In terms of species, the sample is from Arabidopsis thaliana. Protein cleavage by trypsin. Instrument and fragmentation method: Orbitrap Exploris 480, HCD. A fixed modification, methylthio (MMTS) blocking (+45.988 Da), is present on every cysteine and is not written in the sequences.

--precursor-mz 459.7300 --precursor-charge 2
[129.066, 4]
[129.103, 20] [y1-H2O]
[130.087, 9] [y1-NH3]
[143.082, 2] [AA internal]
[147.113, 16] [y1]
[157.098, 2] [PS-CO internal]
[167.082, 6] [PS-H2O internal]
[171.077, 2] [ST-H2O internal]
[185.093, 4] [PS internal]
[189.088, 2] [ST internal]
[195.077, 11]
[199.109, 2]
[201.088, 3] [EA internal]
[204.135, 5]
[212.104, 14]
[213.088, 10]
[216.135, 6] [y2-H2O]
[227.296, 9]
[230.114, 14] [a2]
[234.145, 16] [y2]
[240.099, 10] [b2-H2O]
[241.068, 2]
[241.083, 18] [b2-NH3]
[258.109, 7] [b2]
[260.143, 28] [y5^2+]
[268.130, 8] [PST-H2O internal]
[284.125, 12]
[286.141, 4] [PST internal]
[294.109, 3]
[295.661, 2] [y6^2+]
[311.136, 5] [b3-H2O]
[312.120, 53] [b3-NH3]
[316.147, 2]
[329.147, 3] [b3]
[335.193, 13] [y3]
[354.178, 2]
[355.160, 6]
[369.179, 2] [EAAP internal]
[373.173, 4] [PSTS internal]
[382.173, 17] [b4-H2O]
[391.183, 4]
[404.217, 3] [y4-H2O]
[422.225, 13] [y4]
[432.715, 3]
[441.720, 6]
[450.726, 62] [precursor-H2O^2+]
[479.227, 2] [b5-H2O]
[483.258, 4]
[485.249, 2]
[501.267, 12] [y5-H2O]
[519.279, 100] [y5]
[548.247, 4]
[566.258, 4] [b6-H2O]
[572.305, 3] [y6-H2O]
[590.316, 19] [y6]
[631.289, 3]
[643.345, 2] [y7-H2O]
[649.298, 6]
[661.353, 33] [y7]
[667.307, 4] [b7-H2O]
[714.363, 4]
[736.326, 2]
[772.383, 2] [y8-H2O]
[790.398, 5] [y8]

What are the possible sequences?
QEAAPSTSK (99%)

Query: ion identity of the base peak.
At m/z 519.279: y5, corresponding to the last 5 residues (PSTSK), charge 1+.

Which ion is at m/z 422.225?
The peak at m/z 422.225 belongs to y4, i.e. the last 4 residues (STSK), charge 1+.